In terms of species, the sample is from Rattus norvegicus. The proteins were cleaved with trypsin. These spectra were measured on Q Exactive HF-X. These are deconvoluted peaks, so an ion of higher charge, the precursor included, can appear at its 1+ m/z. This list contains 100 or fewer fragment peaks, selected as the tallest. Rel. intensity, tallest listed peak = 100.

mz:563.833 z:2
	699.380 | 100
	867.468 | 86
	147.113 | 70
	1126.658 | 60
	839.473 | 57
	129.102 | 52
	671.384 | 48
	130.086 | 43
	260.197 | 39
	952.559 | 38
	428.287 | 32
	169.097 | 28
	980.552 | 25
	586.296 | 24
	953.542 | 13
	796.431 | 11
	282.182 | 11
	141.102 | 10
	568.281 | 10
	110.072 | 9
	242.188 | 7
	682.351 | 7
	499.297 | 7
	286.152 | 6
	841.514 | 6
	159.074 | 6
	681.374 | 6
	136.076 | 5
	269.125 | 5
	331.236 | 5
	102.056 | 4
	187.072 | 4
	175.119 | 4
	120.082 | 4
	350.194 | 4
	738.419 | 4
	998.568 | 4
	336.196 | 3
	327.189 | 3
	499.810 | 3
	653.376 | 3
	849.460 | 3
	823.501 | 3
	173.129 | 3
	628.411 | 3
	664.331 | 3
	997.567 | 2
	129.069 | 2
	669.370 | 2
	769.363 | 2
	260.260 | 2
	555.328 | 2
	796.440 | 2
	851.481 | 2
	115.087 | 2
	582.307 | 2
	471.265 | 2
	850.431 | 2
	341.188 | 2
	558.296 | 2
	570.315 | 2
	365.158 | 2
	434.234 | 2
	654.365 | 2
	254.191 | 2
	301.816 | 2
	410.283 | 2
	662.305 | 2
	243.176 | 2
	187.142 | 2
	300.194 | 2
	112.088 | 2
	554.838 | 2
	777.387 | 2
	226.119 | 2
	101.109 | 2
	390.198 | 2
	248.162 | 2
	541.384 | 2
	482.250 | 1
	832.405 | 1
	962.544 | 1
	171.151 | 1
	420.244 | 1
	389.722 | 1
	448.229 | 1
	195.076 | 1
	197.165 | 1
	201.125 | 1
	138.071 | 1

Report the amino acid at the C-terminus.
K, lysine.

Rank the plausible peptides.
ERGGVSLPALK (very strong, 99%)

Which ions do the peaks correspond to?
- 147.113: y1
- 260.197: y2
- 331.236: y3
- 428.287: y4
- 841.514: y9
- 286.152: b2
- 586.296: b6
- 699.380: b7
- 350.194: b7 2+
- 796.431: b8
- 867.468: b9
- 434.234: b9 2+
- 980.552: b10
- 129.102: y1-H2O
- 130.086: y1-NH3
- 242.188: y2-H2O
- 823.501: y9-H2O
- 269.125: b2-NH3
- 568.281: b6-H2O
- 681.374: b7-H2O
- 682.351: b7-NH3
- 341.188: b7-H2O 2+
- 849.460: b9-H2O
- 962.544: b10-H2O
- 102.056: a1
- 558.296: a6
- 671.384: a7
- 839.473: a9
- 952.559: a10
- 1126.658: p
- 141.102: internal PA-CO
- 169.097: internal PA
- 173.129: internal SL-CO
- 201.125: internal SL
- 282.182: internal LPA
- 300.194: internal VSL
- 101.109: Imm-K
- 112.088: Imm-R-NH3

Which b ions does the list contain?
b2, b6, b7, b8, b9 and b10.

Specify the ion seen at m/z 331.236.
Identity of m/z 331.236: y3 - the last 3 residues (ALK), charge 1+.

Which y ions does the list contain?
y1, y2, y3, y4 and y9.

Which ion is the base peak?
Assignment for m/z 699.380: b7, i.e. the first 7 residues (ERGGVSL), charge 1+.